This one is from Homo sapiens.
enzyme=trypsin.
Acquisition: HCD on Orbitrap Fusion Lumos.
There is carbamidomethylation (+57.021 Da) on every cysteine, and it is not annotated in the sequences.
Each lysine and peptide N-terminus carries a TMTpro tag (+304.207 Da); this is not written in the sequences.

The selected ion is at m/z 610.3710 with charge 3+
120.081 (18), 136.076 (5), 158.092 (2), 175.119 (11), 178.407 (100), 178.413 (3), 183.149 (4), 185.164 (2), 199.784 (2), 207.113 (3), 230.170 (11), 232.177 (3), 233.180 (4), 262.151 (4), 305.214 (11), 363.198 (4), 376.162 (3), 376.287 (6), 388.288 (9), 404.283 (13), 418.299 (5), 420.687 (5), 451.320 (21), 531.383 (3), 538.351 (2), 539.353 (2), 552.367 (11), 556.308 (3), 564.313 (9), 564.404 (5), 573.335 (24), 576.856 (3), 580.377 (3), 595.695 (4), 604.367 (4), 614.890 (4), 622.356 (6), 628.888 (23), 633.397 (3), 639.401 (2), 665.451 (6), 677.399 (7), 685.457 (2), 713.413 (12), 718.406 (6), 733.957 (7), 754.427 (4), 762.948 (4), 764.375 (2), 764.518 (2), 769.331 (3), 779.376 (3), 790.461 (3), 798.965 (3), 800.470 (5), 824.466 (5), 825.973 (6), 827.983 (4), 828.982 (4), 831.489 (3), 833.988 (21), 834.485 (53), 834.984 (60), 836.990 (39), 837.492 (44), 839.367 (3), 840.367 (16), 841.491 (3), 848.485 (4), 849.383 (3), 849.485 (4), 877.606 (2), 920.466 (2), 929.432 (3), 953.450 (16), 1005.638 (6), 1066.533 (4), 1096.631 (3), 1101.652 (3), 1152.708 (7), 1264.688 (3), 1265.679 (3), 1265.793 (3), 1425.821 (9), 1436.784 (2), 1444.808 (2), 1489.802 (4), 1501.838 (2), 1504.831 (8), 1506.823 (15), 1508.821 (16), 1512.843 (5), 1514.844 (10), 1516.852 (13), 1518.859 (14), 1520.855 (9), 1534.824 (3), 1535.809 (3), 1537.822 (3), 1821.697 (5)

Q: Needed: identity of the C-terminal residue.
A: That is arginine (R).

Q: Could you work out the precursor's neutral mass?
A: Computed: 1828.091 Da. Method: (m/z − 1.00728) × 3.

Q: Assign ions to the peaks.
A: 175.119 [y1 +R] | 262.151 [y2 +S] | 363.198 [y3 +T] | 573.335 [y5 +PI] | 1005.638 [y6 +K] | 1152.708 [y7 +F] | 576.856 [y7^2+] | 1265.793 [y8 +L] | 633.397 [y8^2+] | 1425.821 [y9 +C] | 713.413 [y9^2+] | 404.283 [b1 +V] | 564.313 [b2 +C] | 677.399 [b3 +L] | 824.466 [b4 +F] | 628.888 [b5^2+ +K] | 733.957 [b7^2+ +PI] | 158.092 [y1-17] | 556.308 [y5-17] | 376.287 [a1] | 604.367 [precursor-18^3+] | 120.081 [imm F] | 305.214 [cleaved tag]

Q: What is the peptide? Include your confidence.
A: VCLFKPITSR (0.99)

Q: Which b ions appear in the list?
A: b1, b2, b3, b4, b5 and b7.